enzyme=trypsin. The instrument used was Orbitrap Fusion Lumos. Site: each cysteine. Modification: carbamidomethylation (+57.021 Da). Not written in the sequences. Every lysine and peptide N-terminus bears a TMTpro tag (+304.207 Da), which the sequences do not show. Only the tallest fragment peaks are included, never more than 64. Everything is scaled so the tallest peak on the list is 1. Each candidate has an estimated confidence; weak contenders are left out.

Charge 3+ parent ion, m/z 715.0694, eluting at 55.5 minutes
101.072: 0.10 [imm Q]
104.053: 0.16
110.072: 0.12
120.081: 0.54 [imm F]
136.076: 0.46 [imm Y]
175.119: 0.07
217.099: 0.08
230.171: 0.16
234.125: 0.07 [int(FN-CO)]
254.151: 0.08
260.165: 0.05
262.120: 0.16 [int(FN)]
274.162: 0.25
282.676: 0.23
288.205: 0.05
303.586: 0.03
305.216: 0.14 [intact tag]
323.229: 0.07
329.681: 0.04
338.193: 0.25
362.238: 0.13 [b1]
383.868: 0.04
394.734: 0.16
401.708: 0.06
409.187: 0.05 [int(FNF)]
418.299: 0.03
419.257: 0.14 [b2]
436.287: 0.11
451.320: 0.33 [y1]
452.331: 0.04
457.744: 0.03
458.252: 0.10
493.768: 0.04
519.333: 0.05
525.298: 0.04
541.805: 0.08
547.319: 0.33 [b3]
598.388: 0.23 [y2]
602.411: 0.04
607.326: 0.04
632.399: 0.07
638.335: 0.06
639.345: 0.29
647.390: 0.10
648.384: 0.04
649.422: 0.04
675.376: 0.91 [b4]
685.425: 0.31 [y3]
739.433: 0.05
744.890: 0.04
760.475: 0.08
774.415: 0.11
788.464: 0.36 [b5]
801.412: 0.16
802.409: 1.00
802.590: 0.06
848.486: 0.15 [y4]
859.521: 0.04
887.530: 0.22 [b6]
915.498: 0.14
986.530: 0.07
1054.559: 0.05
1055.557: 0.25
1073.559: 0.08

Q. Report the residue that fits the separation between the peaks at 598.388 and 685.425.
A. The observed gap, 87.037, agrees with the residue mass of serine (S), 87.032.

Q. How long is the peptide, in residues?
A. 13 residues long.

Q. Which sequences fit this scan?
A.
- GGQQLVFNFYSFK: very high

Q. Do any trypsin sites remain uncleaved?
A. No missed sites.

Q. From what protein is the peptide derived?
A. Ankyrin-3 (Ank3, G5E8K5), residues 1380 to 1392.